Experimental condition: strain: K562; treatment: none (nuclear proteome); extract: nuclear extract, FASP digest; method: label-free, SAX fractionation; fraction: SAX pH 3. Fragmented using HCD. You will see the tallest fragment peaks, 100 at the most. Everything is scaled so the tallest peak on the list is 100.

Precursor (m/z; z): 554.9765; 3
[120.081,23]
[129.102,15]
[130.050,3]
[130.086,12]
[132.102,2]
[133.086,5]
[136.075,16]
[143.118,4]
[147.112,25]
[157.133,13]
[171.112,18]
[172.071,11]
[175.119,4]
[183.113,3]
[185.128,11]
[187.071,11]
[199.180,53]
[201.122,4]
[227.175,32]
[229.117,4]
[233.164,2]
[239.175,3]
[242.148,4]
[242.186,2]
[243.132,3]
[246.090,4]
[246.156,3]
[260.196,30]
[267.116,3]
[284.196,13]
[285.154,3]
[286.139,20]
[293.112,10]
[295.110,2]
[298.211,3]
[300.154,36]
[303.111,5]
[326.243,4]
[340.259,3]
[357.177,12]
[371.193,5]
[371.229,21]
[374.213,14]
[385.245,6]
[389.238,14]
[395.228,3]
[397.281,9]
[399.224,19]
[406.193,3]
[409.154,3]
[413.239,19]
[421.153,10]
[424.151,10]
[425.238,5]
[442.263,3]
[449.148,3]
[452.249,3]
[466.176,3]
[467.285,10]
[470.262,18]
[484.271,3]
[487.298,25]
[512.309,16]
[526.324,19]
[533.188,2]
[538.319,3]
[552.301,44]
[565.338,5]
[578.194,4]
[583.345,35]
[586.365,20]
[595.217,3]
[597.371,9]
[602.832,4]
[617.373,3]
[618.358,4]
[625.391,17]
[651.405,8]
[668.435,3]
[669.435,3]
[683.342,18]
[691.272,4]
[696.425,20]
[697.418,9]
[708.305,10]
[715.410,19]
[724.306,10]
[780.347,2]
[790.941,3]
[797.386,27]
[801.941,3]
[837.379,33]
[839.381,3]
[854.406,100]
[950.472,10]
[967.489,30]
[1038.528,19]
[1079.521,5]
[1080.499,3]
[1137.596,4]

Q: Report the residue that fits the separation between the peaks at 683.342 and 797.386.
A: It works out to 114.044, which fits asparagine (N) (residue mass 114.043).

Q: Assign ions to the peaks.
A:
ion	m/z
y1 +K	147.112
y2 +L	260.196
y3 +E	389.238
y4 +Y	552.301
y5 +M	683.342
y6 +N	797.386
y7 +G	854.406
y8 +L	967.489
y9 +A	1038.528
y10 +V	1137.596
b2 +IL	227.175
b3 +L	340.259
b4 +G	397.281
b5 +E	526.324
b6 +V	625.391
b7 +A	696.425
y1-H2O	129.102
y1-NH3	130.086
y2-H2O	242.186
y3-H2O	371.229
y7-NH3	837.379
y8-NH3	950.472
a2	199.180
a7	668.435
int. LG-CO	143.118
int. AL-CO	157.133
int. LG	171.112
int. GN	172.071
int. AL	185.128
int. GE	187.071
int. EV-CO	201.122
int. EV	229.117
int. ALG	242.148
int. EL	243.132
int. NM	246.090
int. MY-CO	267.116
int. LLG	284.196
int. LGN	285.154
int. GEV	286.139
int. YE	293.112
int. MY	295.110
int. LGE	300.154
int. GNM	303.111
int. GEVA	357.177
int. LGEV	399.224
int. YEL	406.193
int. NMY	409.154
int. LLGE	413.239
int. MYE	424.151
int. GNMY	466.176
imm. Y	136.075

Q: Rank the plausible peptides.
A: ILLGEVALGNMYELK
Estimated confidence: 0.99

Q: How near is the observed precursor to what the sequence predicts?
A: A theoretical m/z of 554.9760 puts the error at +0.9 ppm.

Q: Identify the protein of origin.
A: Poly [ADP-ribose] polymerase 1 (PARP1, P09874), residues 919 to 933.